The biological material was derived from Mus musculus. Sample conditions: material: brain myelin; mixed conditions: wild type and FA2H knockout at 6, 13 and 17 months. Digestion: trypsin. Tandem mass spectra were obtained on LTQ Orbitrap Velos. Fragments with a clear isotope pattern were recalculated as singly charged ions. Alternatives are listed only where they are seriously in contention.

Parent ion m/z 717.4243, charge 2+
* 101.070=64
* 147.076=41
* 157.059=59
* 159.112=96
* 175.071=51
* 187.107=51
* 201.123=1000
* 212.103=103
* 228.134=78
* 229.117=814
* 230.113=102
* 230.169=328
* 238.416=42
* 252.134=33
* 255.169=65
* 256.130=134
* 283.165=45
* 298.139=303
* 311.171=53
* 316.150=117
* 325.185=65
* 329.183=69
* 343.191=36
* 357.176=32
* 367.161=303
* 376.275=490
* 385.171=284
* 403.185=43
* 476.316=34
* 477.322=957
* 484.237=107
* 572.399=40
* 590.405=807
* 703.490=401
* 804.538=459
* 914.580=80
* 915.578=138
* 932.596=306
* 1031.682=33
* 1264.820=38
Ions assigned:
| m/z | ion |
|---|---|
| 201.123 | a2 |
| 477.322 | y2 |
| 229.117 | b2 |
| 590.405 | y3 |
| 376.275 | y1 |
| 804.538 | y5 |
| 703.490 | y4 |
| 230.169 | cleaved tag |
| 932.596 | y6 |
| 298.139 | b3-H2O |
| 385.171 | b4-H2O |
| 316.150 | b3 |
| 484.237 | b5-H2O |
| 212.103 | internal QT-H2O |
| 230.113 | internal QT |
| 159.112 | internal SV-CO |
| 914.580 | y6-H2O |
| 228.134 | internal VQ |
| 329.183 | internal VQT |
| 101.070 | imm(Q) |
| 157.059 | internal SS-H2O |
| 311.171 | internal VQT-H2O |
| 187.107 | internal SV |
| 175.071 | internal SS |
| 403.185 | b4 |
| 147.076 | internal SS-CO |
| 572.399 | y3-H2O |
Likeliest peptide: DLSSVQTLLTK(tmt) (confident)
Elemental formula: C60[13C]4H113N14[15N]O21; Calculated monoisotopic mass: 1432.8340 Da; Matched intensity: 88%; From protein: Spectrin alpha chain, non-erythrocytic 1 (Sptan1, P16546); Protein positions: 2007-2017